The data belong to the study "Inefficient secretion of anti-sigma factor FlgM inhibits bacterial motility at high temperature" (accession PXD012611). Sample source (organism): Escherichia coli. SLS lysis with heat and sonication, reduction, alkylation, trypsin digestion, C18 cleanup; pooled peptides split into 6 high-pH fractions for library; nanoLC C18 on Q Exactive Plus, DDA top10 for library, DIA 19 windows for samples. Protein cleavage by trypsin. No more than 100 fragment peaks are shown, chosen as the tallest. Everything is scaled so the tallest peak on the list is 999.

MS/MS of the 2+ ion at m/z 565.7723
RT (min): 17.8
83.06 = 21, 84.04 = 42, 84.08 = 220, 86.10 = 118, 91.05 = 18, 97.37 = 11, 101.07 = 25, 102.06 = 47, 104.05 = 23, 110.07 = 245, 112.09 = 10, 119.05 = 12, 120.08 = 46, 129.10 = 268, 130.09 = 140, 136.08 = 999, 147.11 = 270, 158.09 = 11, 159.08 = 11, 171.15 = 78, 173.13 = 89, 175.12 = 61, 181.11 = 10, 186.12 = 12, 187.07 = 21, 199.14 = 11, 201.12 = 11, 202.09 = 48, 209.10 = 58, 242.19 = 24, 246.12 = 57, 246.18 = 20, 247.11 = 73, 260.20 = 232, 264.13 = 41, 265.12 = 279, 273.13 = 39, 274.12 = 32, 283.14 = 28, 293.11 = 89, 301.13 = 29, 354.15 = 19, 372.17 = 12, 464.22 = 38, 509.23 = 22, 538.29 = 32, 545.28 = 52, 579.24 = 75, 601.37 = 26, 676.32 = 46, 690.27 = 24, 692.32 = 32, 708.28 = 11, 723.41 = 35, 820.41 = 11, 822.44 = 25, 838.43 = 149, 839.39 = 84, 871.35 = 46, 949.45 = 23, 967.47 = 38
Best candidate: YEN(deam)GKYDIK
Match probability: 98%
Cleavages seen: 6 of 8
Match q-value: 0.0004
Protein match: Maltose/maltodextrin-binding periplasmic protein (malE, P0AEY0)
Observed mass: 1129.530 Da
Ion assignments:
y1	147.11
y2	260.20
y4	538.29
y6	723.41
y7	838.43
y8	967.47
b2	293.11
b7	871.35
y1-H2O	129.10
y1-NH3	130.09
y2-H2O	242.19
y8-H2O	949.45
a2	265.12
internal GK	186.12
internal N(deam)GKY	464.22
imm. E-H2O	84.04
imm. K-NH3	84.08
imm. L/I	86.10
imm. E	102.06
imm. Y	136.08